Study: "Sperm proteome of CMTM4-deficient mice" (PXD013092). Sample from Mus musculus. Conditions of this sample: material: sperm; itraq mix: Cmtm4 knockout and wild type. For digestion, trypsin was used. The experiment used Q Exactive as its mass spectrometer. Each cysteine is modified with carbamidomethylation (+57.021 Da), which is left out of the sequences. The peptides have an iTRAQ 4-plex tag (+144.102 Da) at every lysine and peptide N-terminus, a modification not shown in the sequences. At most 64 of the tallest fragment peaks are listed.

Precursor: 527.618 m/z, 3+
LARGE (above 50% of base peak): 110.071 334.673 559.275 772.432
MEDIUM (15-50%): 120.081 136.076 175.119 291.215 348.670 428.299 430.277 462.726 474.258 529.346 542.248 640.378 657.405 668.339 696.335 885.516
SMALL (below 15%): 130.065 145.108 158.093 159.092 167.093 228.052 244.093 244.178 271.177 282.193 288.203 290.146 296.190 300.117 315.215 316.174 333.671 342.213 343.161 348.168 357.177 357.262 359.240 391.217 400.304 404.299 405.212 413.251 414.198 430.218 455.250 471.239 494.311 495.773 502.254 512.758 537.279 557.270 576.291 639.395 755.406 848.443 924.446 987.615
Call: GNWGHLDQVAALR
Confidence: 99%
Alternative assignments: nothing close
Modified residues: only the fixed ones
Chemical formula: C67[13C]3H109N22[15N]O19
Monoisotopic mass: 1579.8341 Da
Explained intensity: 69%
From protein: Carboxylesterase 1D (Ces1d, Q8VCT4)
Position in protein: 187-199
Residues the ladder does not order: G1-N2
Annotated peaks:
110.071 H immonium
145.108 whole tag
158.093 y1-17
159.092 W immonium
175.119 y1
244.093 int DQ
271.177 y2-17
288.203 y2
316.174 b2
342.213 y3-17
343.161 int DQV
348.670 b5^2
357.177 int LDQ
359.240 y3
405.212 b6^2
413.251 y4-17
414.198 int DQVA
430.277 y4
462.726 b7^2
474.258 a3
502.254 b3
529.346 y5
542.248 b4-17
559.275 b4
576.291 b9^2
640.378 y6-17
657.405 y6
668.339 a5
696.335 b5
755.406 y7-17
772.432 y7
885.516 y8
924.446 b7